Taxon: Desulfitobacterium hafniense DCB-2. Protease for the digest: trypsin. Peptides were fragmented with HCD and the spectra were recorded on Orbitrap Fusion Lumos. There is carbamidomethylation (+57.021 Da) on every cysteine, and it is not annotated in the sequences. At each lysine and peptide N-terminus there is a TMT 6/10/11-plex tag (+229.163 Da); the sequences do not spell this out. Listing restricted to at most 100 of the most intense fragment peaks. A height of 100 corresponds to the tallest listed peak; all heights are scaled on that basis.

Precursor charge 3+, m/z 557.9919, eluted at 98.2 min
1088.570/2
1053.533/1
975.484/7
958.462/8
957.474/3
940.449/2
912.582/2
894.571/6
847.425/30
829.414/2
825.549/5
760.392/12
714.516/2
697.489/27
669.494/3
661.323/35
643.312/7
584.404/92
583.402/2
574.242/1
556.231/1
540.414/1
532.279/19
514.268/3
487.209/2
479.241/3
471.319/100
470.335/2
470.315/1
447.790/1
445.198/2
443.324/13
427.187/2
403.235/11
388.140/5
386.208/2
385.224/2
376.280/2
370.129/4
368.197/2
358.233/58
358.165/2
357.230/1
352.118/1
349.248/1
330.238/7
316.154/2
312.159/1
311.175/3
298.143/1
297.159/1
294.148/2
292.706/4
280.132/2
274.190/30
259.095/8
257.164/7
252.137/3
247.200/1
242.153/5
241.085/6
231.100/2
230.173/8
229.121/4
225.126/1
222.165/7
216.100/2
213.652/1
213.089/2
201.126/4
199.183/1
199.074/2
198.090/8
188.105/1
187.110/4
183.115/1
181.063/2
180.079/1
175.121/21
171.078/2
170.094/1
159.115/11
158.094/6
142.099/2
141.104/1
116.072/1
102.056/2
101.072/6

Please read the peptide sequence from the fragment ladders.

Precursor m/z 557.9919, charge 3+, neutral mass 1670.954 Da.

y ions, from the C-terminus, starting at water plus a proton (19.018):
y1 175.121: +156.103 = R
y2 274.190: +99.069 = V
y3 403.235: +129.045 = E
y4 532.279: +129.044 = E
y5 661.323: +129.044 = E
y6 760.392: +99.069 = V
y7 847.425: +87.033 = S
y8 975.484: +128.059 = Q
y9 1088.570: +113.086 = L/I
Subtracting the last y ion from MH+: 583.39 = a gap that this step does not resolve

b-ion series, N-terminus onward, starting at 1.007 (a proton):
b1 358.233: +357.226 = Q with the terminal +229.16
b2 471.319: +113.086 = L/I
b3 584.404: +113.085 = L/I
b4 697.489: +113.085 = L/I
b5 825.549: +128.060 = Q
b6 912.582: +87.033 = S

The matching sequence is QILLQSVEEEVR, which has a calculated mass of 1670.941 Da. The steps do not tell L from I, so the letters chosen there are not shown by the ladders.

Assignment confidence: confident
Fragment ions: 101.072 immonium Q | 102.056 immonium E | 158.094 y1-NH3 | 159.115 internal SV-CO | 175.121 y1 | 187.110 internal SV | 188.105 internal QS-CO | 198.090 internal QS-H2O | 201.126 internal VE-CO | 216.100 internal QS | 229.121 internal VE | 230.173 tag ion | 231.100 internal EE-CO | 241.085 internal EE-H2O | 242.153 internal LQ | 257.164 y2-NH3 | 259.095 internal EE | 274.190 y2 | 298.143 internal SVE-H2O | 316.154 internal SVE | 330.238 a1 | 358.165 internal VEE | 358.233 b1 | 370.129 internal EEE-H2O | 385.224 y3-H2O | 386.208 y3-NH3 | 388.140 internal EEE | 403.235 y3 | 443.324 a2 | 445.198 internal SVEE | 471.319 b2 | 479.241 y8-H2O++ | 487.209 internal VEEE | 514.268 y4-H2O | 532.279 y4 | 584.404 b3 | 643.312 y5-H2O | 661.323 y5 | 669.494 a4 | 697.489 b4 | 760.392 y6 | 825.549 b5 | 829.414 y7-H2O | 847.425 y7 | 894.571 b6-H2O | 912.582 b6 | 957.474 y8-H2O | 958.462 y8-NH3 | 975.484 y8 | 1088.570 y9